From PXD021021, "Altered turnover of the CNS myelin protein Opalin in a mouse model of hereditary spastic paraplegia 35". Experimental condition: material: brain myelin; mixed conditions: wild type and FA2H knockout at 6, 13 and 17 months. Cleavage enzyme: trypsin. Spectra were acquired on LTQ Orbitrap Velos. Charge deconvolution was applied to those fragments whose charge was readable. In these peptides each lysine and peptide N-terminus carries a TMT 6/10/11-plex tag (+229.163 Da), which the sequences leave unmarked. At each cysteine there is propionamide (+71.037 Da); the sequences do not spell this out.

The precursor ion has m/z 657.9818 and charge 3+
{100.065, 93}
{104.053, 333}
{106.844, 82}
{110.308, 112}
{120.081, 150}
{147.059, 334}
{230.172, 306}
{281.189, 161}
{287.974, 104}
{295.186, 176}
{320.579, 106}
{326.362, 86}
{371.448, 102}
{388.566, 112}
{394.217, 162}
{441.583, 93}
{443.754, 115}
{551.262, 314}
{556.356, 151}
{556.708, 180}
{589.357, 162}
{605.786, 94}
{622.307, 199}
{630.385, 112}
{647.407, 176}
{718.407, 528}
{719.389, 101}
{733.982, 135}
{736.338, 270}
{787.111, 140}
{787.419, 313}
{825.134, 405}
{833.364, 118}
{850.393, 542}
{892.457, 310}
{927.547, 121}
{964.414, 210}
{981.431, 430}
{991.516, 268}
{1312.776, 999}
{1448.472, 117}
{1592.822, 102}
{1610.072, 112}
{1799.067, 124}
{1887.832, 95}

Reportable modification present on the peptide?
Yes, the following: oxidation on M1.

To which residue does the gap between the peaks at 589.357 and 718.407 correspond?
Difference 129.050, in line with glutamate (E) (residue mass 129.043).

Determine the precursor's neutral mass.
1970.924 Da, calculated as (m/z − 1.00728) × 3.

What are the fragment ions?
y4 551.262, y5 +A 622.307, y6 +N 736.338, y7 +N 850.393, y8 +M 981.431, b3 +M[+15.9949]IV 589.357, b4 +E 718.407, b5 +C 892.457, b6 +V 991.516, y7-NH3 833.364, y8-NH3 964.414, immonium M 104.053, cleaved tag 230.172

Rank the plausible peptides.
M[+15.9949]IVECVMNNATCTR
Conf.: 0.99
Not ruled out: none